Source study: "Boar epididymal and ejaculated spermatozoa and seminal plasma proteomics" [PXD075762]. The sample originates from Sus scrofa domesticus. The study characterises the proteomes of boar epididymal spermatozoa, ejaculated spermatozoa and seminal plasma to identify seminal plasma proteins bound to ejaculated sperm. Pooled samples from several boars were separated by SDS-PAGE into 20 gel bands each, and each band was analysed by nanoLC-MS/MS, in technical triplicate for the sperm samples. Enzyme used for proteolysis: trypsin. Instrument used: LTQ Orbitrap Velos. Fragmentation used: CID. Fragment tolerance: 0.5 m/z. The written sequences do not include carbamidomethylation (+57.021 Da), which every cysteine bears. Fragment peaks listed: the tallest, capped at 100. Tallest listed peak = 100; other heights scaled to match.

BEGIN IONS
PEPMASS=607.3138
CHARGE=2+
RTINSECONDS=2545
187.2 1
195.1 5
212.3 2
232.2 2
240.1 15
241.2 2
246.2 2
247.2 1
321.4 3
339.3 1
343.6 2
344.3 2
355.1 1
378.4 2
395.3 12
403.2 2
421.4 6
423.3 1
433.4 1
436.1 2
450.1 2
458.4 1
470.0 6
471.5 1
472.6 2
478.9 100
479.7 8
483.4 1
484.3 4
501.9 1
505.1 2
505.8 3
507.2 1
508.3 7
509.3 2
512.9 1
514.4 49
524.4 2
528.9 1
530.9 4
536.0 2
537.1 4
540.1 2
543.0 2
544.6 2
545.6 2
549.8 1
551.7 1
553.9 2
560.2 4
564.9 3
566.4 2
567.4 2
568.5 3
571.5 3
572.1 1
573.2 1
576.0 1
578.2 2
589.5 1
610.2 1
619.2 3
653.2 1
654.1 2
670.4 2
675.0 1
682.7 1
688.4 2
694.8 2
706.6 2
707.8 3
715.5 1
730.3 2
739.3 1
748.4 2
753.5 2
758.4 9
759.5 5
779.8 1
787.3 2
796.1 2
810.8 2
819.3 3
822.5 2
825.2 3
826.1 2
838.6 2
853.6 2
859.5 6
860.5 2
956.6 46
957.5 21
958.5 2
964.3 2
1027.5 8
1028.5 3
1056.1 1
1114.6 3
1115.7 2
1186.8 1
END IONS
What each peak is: y_8^2 (478.9) | y_9^2 (514.4) | y_8 (956.6) | y_8 iso1 (957.5) | b_3-18 (240.1) | y_3 (395.3) | y_6 (758.4) | y_9 (1027.5) | y_4 (508.3) | y_7 (859.5) | y_6 iso1 (759.5) | y_10 (1114.6) | y_9 iso1 (1028.5) | y_7 iso1 (860.5) | y_2 (232.2) | b_7-18 (688.4) | y_4 iso1 (509.3) | y_10 iso1 (1115.7)
Suggested sequence: VSAPTYSIYGR
Conf.: 0.99
PTMs: none
Monoisotopic mass: 1212.6139 Da
Mass error: -0.7 ppm
Matched intensity: 63%
Bonds covered: 8 of 10
Protein: Ciliary microtubule associated protein 1B (CIMAP1B, F1RXT6)
Position in protein: 158-168
Taxon: Sus scrofa
Stretches of unproven order: Y6-S7, G10-R11